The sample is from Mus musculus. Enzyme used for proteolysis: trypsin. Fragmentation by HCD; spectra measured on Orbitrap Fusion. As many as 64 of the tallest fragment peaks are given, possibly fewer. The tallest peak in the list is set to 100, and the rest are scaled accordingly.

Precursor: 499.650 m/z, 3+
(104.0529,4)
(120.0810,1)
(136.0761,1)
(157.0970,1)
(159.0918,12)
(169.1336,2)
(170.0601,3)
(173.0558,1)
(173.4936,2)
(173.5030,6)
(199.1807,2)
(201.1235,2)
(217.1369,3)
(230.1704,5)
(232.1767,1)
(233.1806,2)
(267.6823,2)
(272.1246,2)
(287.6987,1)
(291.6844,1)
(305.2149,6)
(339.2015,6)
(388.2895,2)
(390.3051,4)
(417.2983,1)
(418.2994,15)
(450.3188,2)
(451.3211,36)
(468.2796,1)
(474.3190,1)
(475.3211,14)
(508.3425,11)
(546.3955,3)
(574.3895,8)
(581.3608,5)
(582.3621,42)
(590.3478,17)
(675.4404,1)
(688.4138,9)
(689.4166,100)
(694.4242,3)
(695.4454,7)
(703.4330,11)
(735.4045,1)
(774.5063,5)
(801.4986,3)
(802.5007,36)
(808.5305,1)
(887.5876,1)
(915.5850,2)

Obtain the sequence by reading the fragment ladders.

A precursor at m/z 499.650 with charge 3+ means a neutral mass of 1495.928 Da.

y series read C-terminus first; origin at water plus a proton (19.018):
y1 451.3211: +432.3033 = K(+304.21)
y2 582.3621: +131.0410 = M
y3 695.4454: +113.0833 = L/I
y4 808.5305: +113.0851 = L/I
Last y ion to whole peptide (MH+): 688.40 = a gap of unknown composition

The b-ion series, read from the N-terminus, with a start of 1.007 (one proton):
b1 418.2994: +417.2921 = L/I with the terminal +304.21
b2 475.3211: +57.0217 = G
b3 574.3895: +99.0684 = V
b4 689.4166: +115.0271 = D
b5 802.5007: +113.0841 = L/I
b6 915.5850: +113.0843 = L/I
Step from the final b ion to the whole peptide (MH+ - H2O): 563.34 = a gap that could be K(+304.21) + M

The matching peptide is (+304.21)-IGVDLIMK(+304.21); 1495.929 Da is its calculated mass. The masses do not tell L from I, so that choice is not read from the ladders.

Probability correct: 99%
Annotation:
immonium M 104.0529
GV internal 157.0970
GVD internal 272.1246
y2(2+) 291.6844
cleaved tag 305.2149
a1 390.3051
b1 418.2994
y1 451.3211
b2 475.3211
a3 546.3955
b3 574.3895
y2 582.3621
b4 689.4166
y3 695.4454
a5 774.5063
b5 802.5007
y4 808.5305
a6 887.5876
b6 915.5850